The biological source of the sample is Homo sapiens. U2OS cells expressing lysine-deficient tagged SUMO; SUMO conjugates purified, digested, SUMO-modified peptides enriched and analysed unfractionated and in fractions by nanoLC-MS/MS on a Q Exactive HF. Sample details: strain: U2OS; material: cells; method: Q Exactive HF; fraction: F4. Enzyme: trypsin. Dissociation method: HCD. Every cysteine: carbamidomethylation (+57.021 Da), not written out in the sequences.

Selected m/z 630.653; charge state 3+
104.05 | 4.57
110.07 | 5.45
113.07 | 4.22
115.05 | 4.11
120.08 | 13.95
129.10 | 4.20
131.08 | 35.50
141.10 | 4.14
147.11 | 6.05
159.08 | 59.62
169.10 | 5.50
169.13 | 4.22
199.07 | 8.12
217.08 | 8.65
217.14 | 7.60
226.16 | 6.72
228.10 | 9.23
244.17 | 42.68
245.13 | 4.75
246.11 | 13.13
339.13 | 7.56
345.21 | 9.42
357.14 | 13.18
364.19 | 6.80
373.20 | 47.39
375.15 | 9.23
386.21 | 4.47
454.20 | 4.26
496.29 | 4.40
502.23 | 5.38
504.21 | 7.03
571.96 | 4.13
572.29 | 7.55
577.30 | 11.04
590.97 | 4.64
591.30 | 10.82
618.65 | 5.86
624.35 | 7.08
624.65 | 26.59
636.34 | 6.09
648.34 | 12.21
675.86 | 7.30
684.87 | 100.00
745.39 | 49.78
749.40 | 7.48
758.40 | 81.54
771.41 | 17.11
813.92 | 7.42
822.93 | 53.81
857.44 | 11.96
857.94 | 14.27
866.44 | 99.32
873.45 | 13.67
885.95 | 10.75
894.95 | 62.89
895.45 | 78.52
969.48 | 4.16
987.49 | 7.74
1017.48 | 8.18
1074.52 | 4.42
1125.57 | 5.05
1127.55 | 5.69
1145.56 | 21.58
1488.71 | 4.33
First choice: TGSEFPRLEGAPATMTPK (99%)
Formula: C82H132N22O27S | Calculated monoisotopic mass: 1888.9353 Da | Share of listed intensity explained: 89% | Cleavages seen: 14 of 17 | Taxon: Homo sapiens | Neutral mass: 1888.937 Da | Order not fixed by the main ion series: R7-E9, T14-M15
Ions assigned:
* 684.87 = y13++
* 866.44 = y16++
* 758.40 = y14++
* 895.45 = y17++ isotope
* 894.95 = y17++
* 159.08 = b2+
* 822.93 = y15++
* 745.39 = y7+
* 373.20 = y7++
* 244.17 = y2+
* 131.08 = a2+
* 624.65 = p-H2O+++
* 1145.56 = b11+
* 857.94 = y16-H2O++ isotope
* 120.08 = imm. F
* 873.45 = y9+
* 357.14 = b4-H2O+
* 246.11 = b3+
* 648.34 = y6+
* 857.44 = y16-H2O++
* 577.30 = y5+
* 885.95 = y17-H2O++
* 345.21 = y3+
* 375.15 = b4+
* 228.10 = b3-H2O+
* 217.08 = internal SE
* 199.07 = internal SE-H2O
* 749.40 = y14-H2O++
* 813.92 = y15-H2O++
* 675.86 = y13-H2O++
* 624.35 = internal PRLEGA
* 504.21 = b5-H2O+
* 364.19 = y7-H2O++
* 226.16 = y2-H2O+
* 636.34 = y12++
* 147.11 = y1+
* 1127.55 = b11-H2O+
* 169.10 = internal AP
* 502.23 = internal PATMT
* 104.05 = imm. M
* 1074.52 = b10+
* 496.29 = internal PRLE
* 129.10 = y1-H2O+
* 141.10 = internal AP-CO